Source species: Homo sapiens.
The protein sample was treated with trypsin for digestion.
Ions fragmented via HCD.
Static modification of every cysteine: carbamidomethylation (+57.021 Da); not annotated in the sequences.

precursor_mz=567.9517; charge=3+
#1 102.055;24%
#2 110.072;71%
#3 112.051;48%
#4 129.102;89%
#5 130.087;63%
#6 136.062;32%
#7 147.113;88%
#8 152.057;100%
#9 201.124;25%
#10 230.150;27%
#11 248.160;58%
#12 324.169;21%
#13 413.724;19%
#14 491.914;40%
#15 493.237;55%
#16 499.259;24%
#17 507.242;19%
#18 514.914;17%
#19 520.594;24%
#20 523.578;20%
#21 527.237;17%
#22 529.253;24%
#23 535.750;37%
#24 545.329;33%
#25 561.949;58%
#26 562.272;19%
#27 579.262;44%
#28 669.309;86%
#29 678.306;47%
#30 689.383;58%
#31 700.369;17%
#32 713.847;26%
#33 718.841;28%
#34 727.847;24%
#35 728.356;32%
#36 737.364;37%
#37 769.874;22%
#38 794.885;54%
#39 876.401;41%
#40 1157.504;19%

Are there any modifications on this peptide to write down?
Nope.

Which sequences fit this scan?
LDSSRETSHGSPTVTK - 99%

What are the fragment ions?
- 102.055: imm E
- 110.072: imm H
- 129.102: y1-H2O
- 130.087: y1-NH3
- 147.113: y1
- 201.124: a2
- 230.150: y2-H2O
- 248.160: y2
- 413.724: y8^2
- 491.914: y14^3
- 499.259: y10-NH3^2
- 507.242: b9^2
- 527.237: b10-NH3^2
- 535.750: b10^2
- 545.329: y5
- 561.949: precursor-H2O^3
- 562.272: precursor-NH3^3
- 579.262: b11^2
- 669.309: b13-H2O^2
- 678.306: b13^2
- 689.383: y7
- 718.841: b14-H2O^2
- 727.847: b14^2
- 728.356: y14-H2O^2
- 737.364: y14^2
- 794.885: y15^2
- 876.401: b8
- 1157.504: b11